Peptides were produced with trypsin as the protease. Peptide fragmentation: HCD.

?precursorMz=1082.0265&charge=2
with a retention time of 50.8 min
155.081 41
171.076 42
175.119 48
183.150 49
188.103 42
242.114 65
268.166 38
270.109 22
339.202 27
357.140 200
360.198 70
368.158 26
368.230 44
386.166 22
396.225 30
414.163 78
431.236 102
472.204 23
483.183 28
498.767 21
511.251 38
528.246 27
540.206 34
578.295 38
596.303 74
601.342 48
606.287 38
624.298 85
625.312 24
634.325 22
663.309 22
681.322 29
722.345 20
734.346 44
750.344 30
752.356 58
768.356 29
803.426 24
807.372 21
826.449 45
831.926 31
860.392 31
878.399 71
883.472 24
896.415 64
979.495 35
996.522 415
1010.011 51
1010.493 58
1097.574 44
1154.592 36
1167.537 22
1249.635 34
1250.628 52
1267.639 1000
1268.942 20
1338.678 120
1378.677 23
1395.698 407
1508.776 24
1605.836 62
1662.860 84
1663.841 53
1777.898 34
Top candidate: GSP[Oxidation]GADGPIGAP[Oxidation]GTP[Oxidation]GPQGIAGQR 0.60; alternatively something else 0.40
Observed mass: 2162.038 Da
Explained peaks:
ion	m/z
internal GP	155.081
internal P[Oxidation]G	171.076
y(1)	175.119
internal P[Oxidation]GA	242.114
internal GPI	268.166
internal DGP	270.109
internal PIGA	339.202
internal P[Oxidation]GAD	357.140
y(3)	360.198
b(5)-H2O	368.158
b(5)	386.166
internal PQGI	396.225
internal P[Oxidation]GADG	414.163
y(4)	431.236
b(6)-H2O	483.183
b(7)-H2O	540.206
y(6)	601.342
y(13)-H2O 2+	625.312
y(13) 2+	634.325
b(9)-H2O	750.344
b(9)	768.356
y(17) 2+	803.426
b(10)-H2O	807.372
y(8)	826.449
y(18) 2+	831.926
b(11)-H2O	878.399
y(9)	883.472
b(11)	896.415
y(10)-NH3	979.495
y(10)	996.522
y(22) 2+	1010.011
y(11)	1097.574
y(12)	1154.592
b(14)	1167.537
y(13)-H2O	1249.635
y(13)-NH3	1250.628
y(13)	1267.639
y(14)	1338.678
y(15)-NH3	1378.677
y(15)	1395.698
y(16)	1508.776
y(17)	1605.836
y(18)	1662.860
y(19)	1777.898